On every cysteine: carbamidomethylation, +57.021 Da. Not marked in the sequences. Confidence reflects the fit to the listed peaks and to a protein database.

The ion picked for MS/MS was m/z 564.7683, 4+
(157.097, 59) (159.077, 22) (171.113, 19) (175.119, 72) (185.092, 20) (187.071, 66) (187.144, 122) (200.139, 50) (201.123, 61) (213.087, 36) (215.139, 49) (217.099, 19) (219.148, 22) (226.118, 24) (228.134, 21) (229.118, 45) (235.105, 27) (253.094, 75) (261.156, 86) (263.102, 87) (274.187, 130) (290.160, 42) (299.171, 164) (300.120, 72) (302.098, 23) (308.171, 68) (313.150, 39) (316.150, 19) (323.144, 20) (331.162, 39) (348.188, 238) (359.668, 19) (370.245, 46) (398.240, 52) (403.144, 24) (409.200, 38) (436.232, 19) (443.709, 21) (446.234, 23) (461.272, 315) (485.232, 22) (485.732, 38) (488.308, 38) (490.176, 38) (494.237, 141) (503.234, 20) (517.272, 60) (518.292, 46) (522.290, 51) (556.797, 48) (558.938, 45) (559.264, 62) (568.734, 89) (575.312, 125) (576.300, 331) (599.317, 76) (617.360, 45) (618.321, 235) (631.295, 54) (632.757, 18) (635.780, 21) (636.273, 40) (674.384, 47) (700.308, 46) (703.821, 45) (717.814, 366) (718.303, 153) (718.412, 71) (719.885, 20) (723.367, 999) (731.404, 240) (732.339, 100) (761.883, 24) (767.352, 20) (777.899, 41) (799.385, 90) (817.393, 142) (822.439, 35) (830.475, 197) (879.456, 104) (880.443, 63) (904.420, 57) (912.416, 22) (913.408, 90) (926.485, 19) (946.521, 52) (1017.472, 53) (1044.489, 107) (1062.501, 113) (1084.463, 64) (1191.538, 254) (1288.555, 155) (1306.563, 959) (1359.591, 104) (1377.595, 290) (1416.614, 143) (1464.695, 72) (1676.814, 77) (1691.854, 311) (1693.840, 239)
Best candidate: GIHGEHSVSTGEDAGVFDISNK
Conf.: 99%
Molecular formula: C95H146N28O36; Theoretical neutral mass: 2255.0455 Da; Precursor mass error: -0.6 ppm; Backbone bonds with an ion: 18 of 21; Order not fixed by the main ion series: G1-I2, G4-E5, N21-K22
What each peak is: internal GV (157.10); internal TG (159.08); b2 (171.11); internal GE (187.07); internal IS (201.12); internal AGV (228.13); internal DI (229.12); internal FD-CO (235.11); y2 (261.16); internal FD (263.10); b3-H2O (290.16); internal GED (302.10); b3 (308.17); b6++ (316.15); y3-NH3 (331.16); y3 (348.19); b7++ (359.67); internal TGED (403.14); b8++ (409.20); b9-H2O++ (443.71); y4 (461.27); b5 (494.24); b10++ (503.23); y5 (576.30); b6 (631.30); b7-H2O (700.31); b15++ (717.81); y6 (723.37); b16++ (767.35); b8-H2O (799.39); b8 (817.39); y7 (822.44); y8 (879.46); b9 (904.42); b11-H2O (1044.49); b11 (1062.50); b12 (1191.54); b13-H2O (1288.56); b13 (1306.56); b14-H2O (1359.59); b14 (1377.60); b15-H2O (1416.61)

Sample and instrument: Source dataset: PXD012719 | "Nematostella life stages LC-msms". The sample analysed here came from Nematostella vectensis. Cleaved with trypsin. The mass spectrometer was Q Exactive. Note that fragments of known charge are reported as if singly charged.